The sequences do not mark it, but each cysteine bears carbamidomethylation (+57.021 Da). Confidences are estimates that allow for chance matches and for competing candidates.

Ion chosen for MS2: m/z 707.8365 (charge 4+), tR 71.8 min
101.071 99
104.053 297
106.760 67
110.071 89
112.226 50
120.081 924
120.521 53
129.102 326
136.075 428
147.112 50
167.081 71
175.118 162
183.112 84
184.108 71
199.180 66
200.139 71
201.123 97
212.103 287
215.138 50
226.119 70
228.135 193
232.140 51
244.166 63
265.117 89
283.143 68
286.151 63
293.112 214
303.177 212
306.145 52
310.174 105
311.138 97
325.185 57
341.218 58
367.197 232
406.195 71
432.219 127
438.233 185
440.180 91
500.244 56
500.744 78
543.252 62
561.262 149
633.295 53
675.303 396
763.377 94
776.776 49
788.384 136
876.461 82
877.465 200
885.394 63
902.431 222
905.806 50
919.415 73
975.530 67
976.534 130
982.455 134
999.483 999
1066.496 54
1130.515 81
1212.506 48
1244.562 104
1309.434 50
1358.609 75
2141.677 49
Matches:
#1 FNKDQQSAFYEILNMPNLNEEQR, confident
Calculated monoisotopic mass: 2827.3235 Da
Mass error: -2.3 ppm
Explained intensity: 71%
Backbone bonds with an ion: 14 of 22
Protein: Immunoglobulin G-binding protein A (spa, P38507)
Residues: 100-122
Precursor neutral mass: 2827.317 Da
Stretches of unproven order: F1-Q5, Q6-A8, Y10-E11
Interpreted peaks: immonium Q 101.071 | immonium M 104.053 | immonium F 120.081 | immonium Y 136.075 | y1 175.118 | int(PN-CO) 184.108 | int(LN-CO) 200.139 | int(PN) 212.103 | int(LN) 228.135 | int(YE-CO) 265.117 | int(FY-CO) 283.143 | y2-NH3 286.151 | int(YE) 293.112 | y2 303.177 | int(SAF) 306.145 | int(FY) 311.138 | int(PNL) 325.185 | int(ILN) 341.218 | int(YEI) 406.195 | y3 432.219 | int(FYE) 440.180 | y8 2+ 500.244 | y4-H2O 543.252 | y4 561.262 | b5 633.295 | y5 675.303 | y6 788.384 | y7-NH3 885.394 | y7 902.431 | b8 919.415 | y8-NH3 982.455 | y8 999.483 | b9 1066.496 | y9 1130.515 | y10 1244.562 | b11 1358.609

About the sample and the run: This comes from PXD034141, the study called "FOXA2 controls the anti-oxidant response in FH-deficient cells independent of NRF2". The sample analysed here came from Mus musculus. Experimental condition: strain: Fh1-/- clone 1 cell line; material: cells; genotype: Fh1 knockout; time: 48 hours culture; extract: RIME immunoprecipitation, on-bead tryptic digest. Proteolysis was carried out with trypsin. The mass spectrometer used was Q Exactive HF, with HCD as the fragmentation method.